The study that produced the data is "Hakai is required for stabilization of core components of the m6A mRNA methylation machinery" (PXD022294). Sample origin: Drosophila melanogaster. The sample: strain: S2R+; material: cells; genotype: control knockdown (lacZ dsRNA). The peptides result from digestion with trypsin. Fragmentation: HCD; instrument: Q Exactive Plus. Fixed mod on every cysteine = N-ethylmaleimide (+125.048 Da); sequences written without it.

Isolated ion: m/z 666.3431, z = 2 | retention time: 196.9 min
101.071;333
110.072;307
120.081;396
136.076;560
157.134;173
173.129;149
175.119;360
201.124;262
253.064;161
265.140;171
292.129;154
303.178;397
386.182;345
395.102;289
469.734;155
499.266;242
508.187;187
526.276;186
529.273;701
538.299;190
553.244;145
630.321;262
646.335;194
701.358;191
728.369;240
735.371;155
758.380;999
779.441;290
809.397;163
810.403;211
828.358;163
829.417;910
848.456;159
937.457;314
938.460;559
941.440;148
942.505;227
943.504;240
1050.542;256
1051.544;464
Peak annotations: 175.119 [y1 +R] | 538.299 [y4 +LSY] | 779.441 [y6 +LQ] | 553.244 [b4] | 101.071 [imm. Q] | 136.076 [imm. Y]
Possible peptides:
- CPNLLQLSYR [90%]
Mods: only the fixed ones | Monoisotopic mass: 1330.6704 Da | Error: +1.0 ppm | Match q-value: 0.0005 | Residues the ladder does not order: C1-L4, L5-Q6, L7-Y9